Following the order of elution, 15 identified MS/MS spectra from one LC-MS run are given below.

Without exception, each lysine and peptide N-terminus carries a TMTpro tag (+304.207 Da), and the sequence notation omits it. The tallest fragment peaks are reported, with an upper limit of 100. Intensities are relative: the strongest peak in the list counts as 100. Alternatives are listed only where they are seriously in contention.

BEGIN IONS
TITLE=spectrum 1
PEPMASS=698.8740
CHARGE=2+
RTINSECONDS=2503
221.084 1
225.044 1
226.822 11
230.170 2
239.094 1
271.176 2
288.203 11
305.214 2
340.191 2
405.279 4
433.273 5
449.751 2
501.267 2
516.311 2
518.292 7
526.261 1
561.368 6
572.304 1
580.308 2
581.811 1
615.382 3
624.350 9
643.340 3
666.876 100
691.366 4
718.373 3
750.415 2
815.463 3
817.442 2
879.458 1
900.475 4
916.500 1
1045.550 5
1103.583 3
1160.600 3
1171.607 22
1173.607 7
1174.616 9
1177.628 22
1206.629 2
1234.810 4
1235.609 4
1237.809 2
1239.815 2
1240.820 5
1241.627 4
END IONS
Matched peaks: {"271.176": "y2-NH3", "288.203": "y2", "305.214": "tag ion", "405.279": "a1", "433.273": "b1", "501.267": "y4-NH3", "516.311": "b2-CH4SO", "518.292": "y4", "580.308": "b2", "615.382": "b3-CH4SO", "666.876": "parent-CH4SO²⁺", "718.373": "y6", "750.415": "b4", "815.463": "b5-CH4SO", "817.442": "y7", "879.458": "b5", "900.475": "y8-CH4SO", "916.500": "b6-CH4SO", "1045.550": "b7-CH4SO"}
Suggested sequence: QM[Oxidation]VAETELR
Conf.: 90%
Other contenders: nothing close
Molecular formula: C52[13C]7H102N14[15N]2O20S; Calculated mass: 1395.7353 Da; Explained intensity: 54%; Taxon: Bdellovibrio bacteriovorus; Measured neutral mass: 1395.733 Da

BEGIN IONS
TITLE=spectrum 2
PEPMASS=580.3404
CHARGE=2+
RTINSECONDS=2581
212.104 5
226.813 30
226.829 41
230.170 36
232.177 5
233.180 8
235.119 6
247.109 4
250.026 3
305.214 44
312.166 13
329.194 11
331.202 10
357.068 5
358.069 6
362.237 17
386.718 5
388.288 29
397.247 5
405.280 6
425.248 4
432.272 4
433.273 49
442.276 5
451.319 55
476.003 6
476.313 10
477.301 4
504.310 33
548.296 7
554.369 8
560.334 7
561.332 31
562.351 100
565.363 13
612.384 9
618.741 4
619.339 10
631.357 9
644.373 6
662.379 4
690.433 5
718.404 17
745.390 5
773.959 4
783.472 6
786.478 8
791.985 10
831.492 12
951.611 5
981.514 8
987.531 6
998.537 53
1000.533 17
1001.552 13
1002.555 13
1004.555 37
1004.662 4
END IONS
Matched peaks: {"305.214": "tag ion", "312.166": "y3-NH3", "329.194": "y3", "425.248": "y4-NH3", "442.276": "y4", "548.296": "b2", "612.384": "y6", "619.339": "b3", "718.404": "b4", "831.492": "b5"}
Suggested sequence: NEAVLPGR
Conf.: 90%
Other contenders: nothing close
Molecular formula: C44[13C]7H87N13[15N]2O15; Calculated mass: 1158.6682 Da; Explained intensity: 15%; Taxon: Bdellovibrio bacteriovorus; Measured neutral mass: 1158.666 Da

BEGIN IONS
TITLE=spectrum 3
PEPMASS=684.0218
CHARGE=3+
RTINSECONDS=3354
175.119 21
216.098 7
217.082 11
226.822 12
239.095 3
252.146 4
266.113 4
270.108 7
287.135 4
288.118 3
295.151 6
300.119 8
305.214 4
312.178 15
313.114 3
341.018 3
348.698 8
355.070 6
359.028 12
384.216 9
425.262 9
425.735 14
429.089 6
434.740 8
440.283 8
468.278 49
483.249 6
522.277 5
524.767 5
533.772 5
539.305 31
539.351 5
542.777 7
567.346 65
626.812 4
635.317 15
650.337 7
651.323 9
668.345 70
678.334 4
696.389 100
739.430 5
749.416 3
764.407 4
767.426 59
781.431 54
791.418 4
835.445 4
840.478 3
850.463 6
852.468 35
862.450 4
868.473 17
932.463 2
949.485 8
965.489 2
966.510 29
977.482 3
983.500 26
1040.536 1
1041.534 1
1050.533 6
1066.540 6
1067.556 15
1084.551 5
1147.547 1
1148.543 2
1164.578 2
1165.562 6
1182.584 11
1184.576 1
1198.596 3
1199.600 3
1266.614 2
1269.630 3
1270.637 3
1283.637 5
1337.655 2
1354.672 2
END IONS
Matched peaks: {"175.119": "y1", "216.098": "internal TN", "217.082": "internal TD", "270.108": "internal ATD-H2O", "287.135": "internal TNA", "288.118": "internal ATD", "295.151": "y2-NH3", "305.214": "tag ion", "312.178": "y2", "425.262": "y3", "440.283": "a1", "468.278": "b1", "522.277": "y4-NH3", "539.305": "y4", "539.351": "a2", "567.346": "b2", "650.337": "y5-H2O", "651.323": "y5-NH3", "668.345": "y5", "696.389": "b3", "739.430": "a4", "749.416": "b4-H2O", "764.407": "y6-NH3", "767.426": "b4", "781.431": "y6", "835.445": "y7-NH3", "840.478": "a5", "850.463": "b5-H2O", "852.468": "y7", "868.473": "b5", "949.485": "y8-NH3", "965.489": "b6-H2O", "966.510": "y8", "983.500": "b6", "1050.533": "y9-NH3", "1066.540": "b7-H2O", "1067.556": "y9", "1084.551": "b7", "1164.578": "y10-H2O", "1165.562": "y10-NH3", "1182.584": "y10", "1198.596": "b8", "1199.600": "b8 isotope", "1266.614": "y11-NH3", "1269.630": "b9", "1270.637": "b9 isotope", "1283.637": "y11", "1337.655": "y12-NH3", "1354.672": "y12"}
Suggested sequence: YVEATDTNAIENLHR
Conf.: 99%
Other contenders: nothing close
Molecular formula: C82[13C]7H141N23[15N]2O30; Calculated mass: 2049.0452 Da; Explained intensity: 82%; Taxon: Bdellovibrio bacteriovorus; Measured neutral mass: 2049.044 Da

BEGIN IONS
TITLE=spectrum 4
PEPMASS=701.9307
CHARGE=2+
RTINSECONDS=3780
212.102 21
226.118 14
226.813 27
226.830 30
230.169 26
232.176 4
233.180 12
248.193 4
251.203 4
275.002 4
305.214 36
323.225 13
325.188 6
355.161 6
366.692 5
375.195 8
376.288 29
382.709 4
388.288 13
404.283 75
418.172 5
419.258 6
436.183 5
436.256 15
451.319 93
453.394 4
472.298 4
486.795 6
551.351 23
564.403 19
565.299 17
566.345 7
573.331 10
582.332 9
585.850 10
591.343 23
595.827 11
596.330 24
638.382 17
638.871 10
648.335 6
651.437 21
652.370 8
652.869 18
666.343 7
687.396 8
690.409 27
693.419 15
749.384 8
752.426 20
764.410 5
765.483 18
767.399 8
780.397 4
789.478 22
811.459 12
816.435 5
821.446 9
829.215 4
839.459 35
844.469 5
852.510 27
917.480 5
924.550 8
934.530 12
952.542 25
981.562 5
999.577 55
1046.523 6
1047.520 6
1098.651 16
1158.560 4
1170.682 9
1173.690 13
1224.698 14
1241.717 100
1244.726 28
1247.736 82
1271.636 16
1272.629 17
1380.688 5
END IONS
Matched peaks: {"305.214": "tag ion", "376.288": "a1", "404.283": "b1", "436.183": "internal FSNS", "451.319": "y1", "551.351": "b2", "564.403": "y2", "638.382": "b3", "651.437": "y3", "693.419": "parent-NH3²⁺", "752.426": "b4", "765.483": "y4", "811.459": "a5", "821.446": "b5-H2O", "839.459": "b5", "852.510": "y5", "924.550": "a6", "934.530": "b6-H2O", "952.542": "b6", "981.562": "y6-H2O", "999.577": "y6"}
Suggested sequence: VFSNSIK
Conf.: 99%
Other contenders: nothing close
Molecular formula: C52[13C]14H109N11[15N]4O17; Calculated mass: 1401.8477 Da; Explained intensity: 41%; Taxon: Bdellovibrio bacteriovorus; Measured neutral mass: 1401.847 Da

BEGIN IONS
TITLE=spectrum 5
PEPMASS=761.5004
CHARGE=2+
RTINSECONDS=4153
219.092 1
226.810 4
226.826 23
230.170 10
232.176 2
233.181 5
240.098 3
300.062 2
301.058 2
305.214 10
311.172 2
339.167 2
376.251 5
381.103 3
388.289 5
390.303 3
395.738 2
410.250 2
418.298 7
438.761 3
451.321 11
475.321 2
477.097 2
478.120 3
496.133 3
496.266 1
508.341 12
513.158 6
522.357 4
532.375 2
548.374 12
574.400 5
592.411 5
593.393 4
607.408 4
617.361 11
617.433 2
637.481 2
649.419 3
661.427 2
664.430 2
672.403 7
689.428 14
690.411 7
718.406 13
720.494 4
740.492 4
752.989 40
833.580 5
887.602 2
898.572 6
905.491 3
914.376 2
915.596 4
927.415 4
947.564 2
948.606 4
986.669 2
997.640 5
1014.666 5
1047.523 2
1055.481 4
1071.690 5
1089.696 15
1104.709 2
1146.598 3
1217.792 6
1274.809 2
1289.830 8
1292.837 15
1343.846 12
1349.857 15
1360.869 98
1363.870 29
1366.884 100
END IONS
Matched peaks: {"305.214": "tag ion", "390.303": "a1", "418.298": "b1", "451.321": "y1", "508.341": "y2", "574.400": "b2", "607.408": "y3", "661.427": "a3", "672.403": "b3-NH3", "689.428": "b3", "720.494": "y4", "752.989": "parent-NH3²⁺", "833.580": "y5", "887.602": "a5", "898.572": "b5-NH3", "915.596": "b5", "948.606": "y6", "986.669": "a6", "997.640": "b6-NH3", "1014.666": "b6", "1071.690": "b7", "1104.709": "y7"}
Suggested sequence: LRDILVGK
Conf.: 99%
Other contenders: nothing close
Molecular formula: C57[13C]14H126N14[15N]4O17; Calculated mass: 1520.9899 Da; Explained intensity: 25%; Taxon: Bdellovibrio bacteriovorus; Measured neutral mass: 1520.986 Da

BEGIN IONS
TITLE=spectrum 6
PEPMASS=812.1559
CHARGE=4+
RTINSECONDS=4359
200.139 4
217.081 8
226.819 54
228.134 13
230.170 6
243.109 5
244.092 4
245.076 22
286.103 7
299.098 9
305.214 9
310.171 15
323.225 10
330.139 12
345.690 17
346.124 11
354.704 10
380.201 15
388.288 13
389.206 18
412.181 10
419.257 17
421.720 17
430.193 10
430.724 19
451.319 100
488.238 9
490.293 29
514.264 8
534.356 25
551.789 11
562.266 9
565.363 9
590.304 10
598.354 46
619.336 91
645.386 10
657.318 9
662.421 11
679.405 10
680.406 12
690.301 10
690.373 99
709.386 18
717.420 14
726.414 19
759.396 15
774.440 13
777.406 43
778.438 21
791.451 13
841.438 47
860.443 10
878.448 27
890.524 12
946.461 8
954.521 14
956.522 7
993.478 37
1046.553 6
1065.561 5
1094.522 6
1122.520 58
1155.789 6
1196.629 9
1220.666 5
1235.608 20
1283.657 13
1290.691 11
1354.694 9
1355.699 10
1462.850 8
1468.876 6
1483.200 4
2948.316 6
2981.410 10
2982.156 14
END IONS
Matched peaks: {"200.139": "internal LN-CO", "217.081": "internal TD", "228.134": "internal LN", "243.109": "internal NQ", "244.092": "internal DQ", "245.076": "internal DE", "305.214": "tag ion", "330.139": "internal SNQ", "346.124": "internal TDE", "419.257": "b1", "430.193": "internal LNDS", "451.319": "y1", "490.293": "b2", "534.356": "y2-CH4SO", "590.304": "y7-NH3²⁺", "598.354": "y2", "619.336": "b3", "690.373": "b4", "709.386": "y3-NH3", "726.414": "y3", "759.396": "b5-H2O", "777.406": "b5", "841.438": "y4", "860.443": "b6-H2O", "878.448": "b6", "890.524": "y5-CH4SO", "954.521": "y5", "993.478": "b7", "1065.561": "y6-NH3", "1094.522": "a8", "1122.520": "b8", "1196.629": "y7", "1235.608": "b9", "1283.657": "y8", "1290.691": "y9-CH4SO", "1354.694": "y9", "1355.699": "y9 isotope"}
Suggested sequence: NAEASTDELNDSLNLASNQLDQM[Oxidation]K
Conf.: 99%
Other contenders: nothing close
Molecular formula: C121[13C]14H223N33[15N]4O52S; Calculated mass: 3244.6015 Da; Explained intensity: 66%; Taxon: Bdellovibrio bacteriovorus; Measured neutral mass: 3244.594 Da

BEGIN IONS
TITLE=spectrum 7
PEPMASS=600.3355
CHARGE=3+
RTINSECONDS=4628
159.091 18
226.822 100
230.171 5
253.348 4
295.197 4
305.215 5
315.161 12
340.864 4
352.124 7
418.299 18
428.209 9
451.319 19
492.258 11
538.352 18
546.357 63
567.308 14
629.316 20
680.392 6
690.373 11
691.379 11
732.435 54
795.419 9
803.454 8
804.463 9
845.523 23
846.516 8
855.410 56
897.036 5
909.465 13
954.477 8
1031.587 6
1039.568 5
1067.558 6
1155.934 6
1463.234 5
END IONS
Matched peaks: {"159.091": "imm. W", "305.215": "tag ion", "315.161": "y5²⁺", "418.299": "b1", "428.209": "y7²⁺", "492.258": "y4", "546.357": "b2", "629.316": "y5", "732.435": "b3", "845.523": "b4", "855.410": "y7", "954.477": "y8", "1067.558": "y9"}
Suggested sequence: LQWLVPEHGPYR
Conf.: 99%
Other contenders: nothing close
Molecular formula: C79[13C]7H128N20[15N]2O20; Calculated mass: 1797.9851 Da; Explained intensity: 52%; Taxon: Bdellovibrio bacteriovorus; Measured neutral mass: 1797.985 Da

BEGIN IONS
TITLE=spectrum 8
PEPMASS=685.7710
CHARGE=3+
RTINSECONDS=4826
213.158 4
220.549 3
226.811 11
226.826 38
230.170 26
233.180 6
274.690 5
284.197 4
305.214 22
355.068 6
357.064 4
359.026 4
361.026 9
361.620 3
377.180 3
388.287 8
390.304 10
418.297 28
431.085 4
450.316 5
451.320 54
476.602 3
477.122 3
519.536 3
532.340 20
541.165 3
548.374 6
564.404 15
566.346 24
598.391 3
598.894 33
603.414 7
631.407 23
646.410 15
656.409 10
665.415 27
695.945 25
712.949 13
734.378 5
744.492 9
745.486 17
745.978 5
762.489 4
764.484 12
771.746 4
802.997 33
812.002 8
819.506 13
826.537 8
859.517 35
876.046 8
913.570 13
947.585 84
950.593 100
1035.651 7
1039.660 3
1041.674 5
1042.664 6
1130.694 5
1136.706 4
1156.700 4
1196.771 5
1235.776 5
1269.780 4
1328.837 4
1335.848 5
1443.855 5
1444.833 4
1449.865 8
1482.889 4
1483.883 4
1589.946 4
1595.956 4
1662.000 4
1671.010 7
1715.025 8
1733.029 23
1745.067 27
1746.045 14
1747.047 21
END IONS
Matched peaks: {"213.158": "internal VL", "305.214": "tag ion", "390.304": "a1", "418.297": "b1", "451.320": "y1", "532.340": "b2", "566.346": "y2", "598.894": "y5²⁺", "603.414": "a3", "631.407": "b3", "646.410": "b6²⁺", "656.409": "y6²⁺", "665.415": "y3", "695.945": "b7²⁺", "712.949": "y7²⁺", "744.492": "b4", "745.486": "b8²⁺", "762.489": "y8²⁺", "764.484": "y4", "802.997": "b9²⁺", "819.506": "y9²⁺", "859.517": "b5", "1196.771": "y5"}
Suggested sequence: LNVLDKVVDK
Conf.: 99%
Other contenders: nothing close
Molecular formula: C75[13C]21H166N16[15N]6O25; Calculated mass: 2054.2921 Da; Explained intensity: 43%; Taxon: Bdellovibrio bacteriovorus; Measured neutral mass: 2054.291 Da

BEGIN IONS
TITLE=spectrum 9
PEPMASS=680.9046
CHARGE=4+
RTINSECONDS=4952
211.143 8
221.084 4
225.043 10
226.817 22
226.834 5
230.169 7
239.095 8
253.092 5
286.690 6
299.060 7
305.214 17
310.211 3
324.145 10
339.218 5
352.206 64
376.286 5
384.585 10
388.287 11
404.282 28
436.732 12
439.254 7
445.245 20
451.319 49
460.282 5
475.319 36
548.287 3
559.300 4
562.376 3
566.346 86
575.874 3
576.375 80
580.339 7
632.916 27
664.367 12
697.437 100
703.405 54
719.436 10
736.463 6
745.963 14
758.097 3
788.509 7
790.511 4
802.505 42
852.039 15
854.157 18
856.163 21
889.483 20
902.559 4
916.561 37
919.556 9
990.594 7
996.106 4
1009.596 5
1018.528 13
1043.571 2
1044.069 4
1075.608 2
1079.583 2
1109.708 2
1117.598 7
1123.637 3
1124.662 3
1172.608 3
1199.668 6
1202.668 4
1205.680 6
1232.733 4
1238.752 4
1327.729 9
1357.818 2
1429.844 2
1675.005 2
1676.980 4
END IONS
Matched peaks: {"211.143": "internal PI", "253.092": "internal HD", "305.214": "tag ion", "310.211": "internal PIV", "324.145": "internal WH", "352.206": "y3²⁺", "376.286": "a1", "404.282": "b1", "436.732": "y4-NH3²⁺", "439.254": "internal EPIV", "445.245": "y4²⁺", "451.319": "y1", "475.319": "b2", "559.300": "y6²⁺", "566.346": "y2", "576.375": "b5²⁺", "632.916": "b6²⁺", "664.367": "y8²⁺", "697.437": "b7²⁺", "703.405": "y3", "719.436": "b4", "745.963": "b8²⁺", "790.511": "internal PFKI", "802.505": "b9²⁺", "852.039": "b10²⁺", "889.483": "y4", "916.561": "b11²⁺", "919.556": "internal PFKIE", "1009.596": "b12²⁺", "1018.528": "y5", "1117.598": "y6", "1123.637": "y13²⁺", "1327.729": "y8"}
Suggested sequence: VAPFKIEPIVEWHDK
Conf.: 99%
Other contenders: nothing close
Molecular formula: C111[13C]21H205N23[15N]6O31; Calculated mass: 2719.5883 Da; Explained intensity: 77%; Taxon: Bdellovibrio bacteriovorus; Measured neutral mass: 2719.589 Da

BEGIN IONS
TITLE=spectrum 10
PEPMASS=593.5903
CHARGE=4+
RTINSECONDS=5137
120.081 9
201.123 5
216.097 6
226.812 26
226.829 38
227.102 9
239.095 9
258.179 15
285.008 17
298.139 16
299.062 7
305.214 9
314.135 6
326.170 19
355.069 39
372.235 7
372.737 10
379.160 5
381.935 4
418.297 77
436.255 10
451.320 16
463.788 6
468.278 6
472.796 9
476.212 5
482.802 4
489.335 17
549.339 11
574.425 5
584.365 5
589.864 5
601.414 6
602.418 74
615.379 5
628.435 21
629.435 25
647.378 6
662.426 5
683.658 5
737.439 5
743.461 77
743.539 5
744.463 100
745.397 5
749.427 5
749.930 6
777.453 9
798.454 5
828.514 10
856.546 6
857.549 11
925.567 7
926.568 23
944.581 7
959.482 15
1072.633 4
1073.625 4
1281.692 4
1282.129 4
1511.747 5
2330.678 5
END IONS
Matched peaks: {"120.081": "imm. F", "305.214": "tag ion", "436.255": "b1", "451.320": "y1", "482.802": "y5²⁺", "549.339": "b2", "589.864": "y7²⁺", "615.379": "y8-CH4SO²⁺", "647.378": "y8²⁺", "662.426": "b3", "749.427": "y10²⁺", "749.930": "y10²⁺ isotope", "777.453": "b4"}
Suggested sequence: MILDPGFDLTLRPM[Oxidation]K
Conf.: 90%
Other contenders: nothing close
Molecular formula: C95[13C]14H181N21[15N]4O28S2; Calculated mass: 2370.3300 Da; Explained intensity: 11%; Taxon: Bdellovibrio bacteriovorus; Measured neutral mass: 2370.332 Da

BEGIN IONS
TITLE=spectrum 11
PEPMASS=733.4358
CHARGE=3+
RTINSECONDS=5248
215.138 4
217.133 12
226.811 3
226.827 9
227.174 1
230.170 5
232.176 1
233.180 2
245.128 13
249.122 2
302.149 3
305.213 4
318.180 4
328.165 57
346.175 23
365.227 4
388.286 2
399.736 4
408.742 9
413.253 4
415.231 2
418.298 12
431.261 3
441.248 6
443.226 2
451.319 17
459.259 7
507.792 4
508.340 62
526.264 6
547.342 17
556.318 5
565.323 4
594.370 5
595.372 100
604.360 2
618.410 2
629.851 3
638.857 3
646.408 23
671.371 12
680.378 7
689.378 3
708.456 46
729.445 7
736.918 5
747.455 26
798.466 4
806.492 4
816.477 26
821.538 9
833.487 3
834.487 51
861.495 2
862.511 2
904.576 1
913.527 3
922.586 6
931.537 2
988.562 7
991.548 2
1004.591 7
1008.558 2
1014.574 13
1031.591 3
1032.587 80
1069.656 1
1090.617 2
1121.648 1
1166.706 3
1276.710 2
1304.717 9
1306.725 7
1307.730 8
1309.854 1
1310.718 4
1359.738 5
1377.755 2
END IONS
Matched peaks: {"215.138": "internal TL", "217.133": "internal PF-CO", "227.174": "internal LI", "245.128": "internal PF", "249.122": "internal FT", "305.213": "tag ion", "328.165": "internal TPF-H2O", "346.175": "internal TPF", "418.298": "b1", "443.226": "internal PTPF", "451.319": "y1", "459.259": "internal PFTL", "508.340": "y2", "547.342": "b2", "595.372": "y3", "618.410": "a3", "646.408": "b3", "708.456": "y4", "729.445": "b4-H2O", "747.455": "b4", "806.492": "a5", "816.477": "b5-H2O", "821.538": "y5", "834.487": "b5", "904.576": "y6-H2O", "913.527": "b6-H2O", "922.586": "y6", "931.537": "b6", "1004.591": "a7", "1014.574": "b7-H2O", "1032.587": "b7", "1069.656": "y7", "1166.706": "y8", "1276.710": "b9", "1359.738": "b10-H2O", "1377.755": "b10"}
Suggested sequence: LEVTSPTPFTLISGK
Conf.: 99%
Other contenders: nothing close
Molecular formula: C89[13C]14H170N18[15N]4O29; Calculated mass: 2197.2855 Da; Explained intensity: 78%; Taxon: Bdellovibrio bacteriovorus; Measured neutral mass: 2197.286 Da
Apparently also in the isolation window: AVEIGSFLLGR, 2+, precursor 733.44. Ions: b3 604.360, b6 861.495, y8 862.511, y9 991.548, y10 1090.617, b8 1121.648

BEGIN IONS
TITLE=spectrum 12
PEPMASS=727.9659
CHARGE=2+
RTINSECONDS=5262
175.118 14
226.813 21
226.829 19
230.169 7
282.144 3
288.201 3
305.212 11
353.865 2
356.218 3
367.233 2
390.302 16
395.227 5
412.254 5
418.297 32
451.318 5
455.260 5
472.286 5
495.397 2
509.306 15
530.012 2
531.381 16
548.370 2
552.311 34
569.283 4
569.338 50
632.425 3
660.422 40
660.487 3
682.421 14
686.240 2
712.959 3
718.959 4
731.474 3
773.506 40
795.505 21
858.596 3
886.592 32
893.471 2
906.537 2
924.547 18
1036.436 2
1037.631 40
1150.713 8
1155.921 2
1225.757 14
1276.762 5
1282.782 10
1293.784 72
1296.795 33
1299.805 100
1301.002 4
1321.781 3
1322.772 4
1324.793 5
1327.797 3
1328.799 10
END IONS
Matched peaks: {"175.118": "y1", "282.144": "internal PPS", "288.201": "y2", "305.212": "tag ion", "356.218": "internal LEI", "390.302": "a1", "395.227": "internal IPPS", "418.297": "b1", "455.260": "y4-NH3", "472.286": "y4", "531.381": "b2", "552.311": "y5-NH3", "569.338": "y5", "632.425": "a3", "660.422": "b3", "682.421": "y6", "718.959": "parent-H2O²⁺", "773.506": "b4", "795.505": "y7", "858.596": "a5", "886.592": "b5", "906.537": "y8-H2O", "924.547": "y8", "1037.631": "y9"}
Suggested sequence: LLEIIPPSIR
Conf.: 99%
Other contenders: nothing close
Molecular formula: C62[13C]7H120N14[15N]2O17; Calculated mass: 1453.9193 Da; Explained intensity: 52%; Taxon: Bdellovibrio bacteriovorus; Measured neutral mass: 1453.917 Da

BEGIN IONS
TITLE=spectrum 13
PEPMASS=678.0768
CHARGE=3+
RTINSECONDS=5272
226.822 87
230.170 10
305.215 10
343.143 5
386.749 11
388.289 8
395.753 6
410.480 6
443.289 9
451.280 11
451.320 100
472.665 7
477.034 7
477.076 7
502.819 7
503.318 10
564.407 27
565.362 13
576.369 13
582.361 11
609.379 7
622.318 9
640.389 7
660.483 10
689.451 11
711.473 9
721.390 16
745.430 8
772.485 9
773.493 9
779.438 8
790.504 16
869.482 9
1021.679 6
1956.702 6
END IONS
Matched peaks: {"305.215": "tag ion", "451.320": "y1", "564.407": "y2", "576.369": "b3", "689.451": "b4", "711.473": "y3", "772.485": "b5-H2O", "790.504": "b5"}
Suggested sequence: IASITLTSTEFLK
Conf.: 99%
Other contenders: nothing close
Molecular formula: C81[13C]14H160N16[15N]4O27; Calculated mass: 2031.2113 Da; Explained intensity: 39%; Taxon: Bdellovibrio bacteriovorus; Measured neutral mass: 2031.209 Da

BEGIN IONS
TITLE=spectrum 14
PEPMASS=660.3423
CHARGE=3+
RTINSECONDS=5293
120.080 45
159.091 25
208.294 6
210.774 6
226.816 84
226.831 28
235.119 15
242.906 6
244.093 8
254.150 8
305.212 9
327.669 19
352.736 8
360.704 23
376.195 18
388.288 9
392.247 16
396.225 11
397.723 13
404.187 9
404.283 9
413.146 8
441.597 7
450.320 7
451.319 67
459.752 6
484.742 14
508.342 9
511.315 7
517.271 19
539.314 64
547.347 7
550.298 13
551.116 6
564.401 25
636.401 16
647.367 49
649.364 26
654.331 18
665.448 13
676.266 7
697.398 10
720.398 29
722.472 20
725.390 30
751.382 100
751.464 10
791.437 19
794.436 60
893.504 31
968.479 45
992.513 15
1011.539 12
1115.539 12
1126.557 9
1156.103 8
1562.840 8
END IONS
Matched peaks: {"120.080": "imm. F", "159.091": "imm. W", "305.212": "tag ion", "327.669": "y5²⁺", "376.195": "y6²⁺", "392.247": "b1", "404.187": "y3", "511.315": "a2", "517.271": "y4", "539.314": "b2", "654.331": "y5", "697.398": "a3", "725.390": "b3", "751.382": "y6", "968.479": "b5", "1011.539": "y8", "1115.539": "b6", "1126.557": "y9"}
Suggested sequence: SFWQDFLPHLNDR
Conf.: 99%
Other contenders: nothing close
Molecular formula: C86[13C]7H132N22[15N]2O24; Calculated mass: 1978.0022 Da; Explained intensity: 40%; Taxon: Bdellovibrio bacteriovorus; Measured neutral mass: 1978.005 Da

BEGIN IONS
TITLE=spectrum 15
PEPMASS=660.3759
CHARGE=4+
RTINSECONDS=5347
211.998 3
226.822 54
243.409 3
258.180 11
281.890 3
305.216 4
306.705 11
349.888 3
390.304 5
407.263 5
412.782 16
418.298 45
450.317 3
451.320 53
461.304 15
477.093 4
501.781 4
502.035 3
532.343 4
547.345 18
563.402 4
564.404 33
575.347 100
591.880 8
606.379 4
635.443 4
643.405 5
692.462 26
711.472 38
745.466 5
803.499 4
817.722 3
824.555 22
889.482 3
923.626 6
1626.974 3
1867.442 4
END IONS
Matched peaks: {"305.216": "tag ion", "390.304": "a1", "407.263": "internal PPVL", "418.298": "b1", "451.320": "y1", "564.404": "y2", "635.443": "y3", "692.462": "y4", "711.472": "b4", "803.499": "y5-NH3", "824.555": "b5", "923.626": "b6"}
Suggested sequence: LPPVLVGTFGEESGMQGALK
Conf.: 90%
Other contenders: nothing close
Molecular formula: C107[13C]14H198N24[15N]4O34S; Calculated mass: 2637.4697 Da; Explained intensity: 45%; Taxon: Bdellovibrio bacteriovorus; Measured neutral mass: 2637.474 Da

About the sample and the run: Sample origin: Bdellovibrio bacteriovorus HD100. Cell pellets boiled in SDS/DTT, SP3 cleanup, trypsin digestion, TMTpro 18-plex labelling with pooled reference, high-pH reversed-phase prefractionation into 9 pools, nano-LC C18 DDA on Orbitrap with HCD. Sample details: strain: HD100 and K-12 MG1655; material: cell pellet; genotype: wild type; medium: Ca/HEPES buffer. Proteolysis was carried out with trypsin. Analysis was carried out on Orbitrap Fusion Lumos.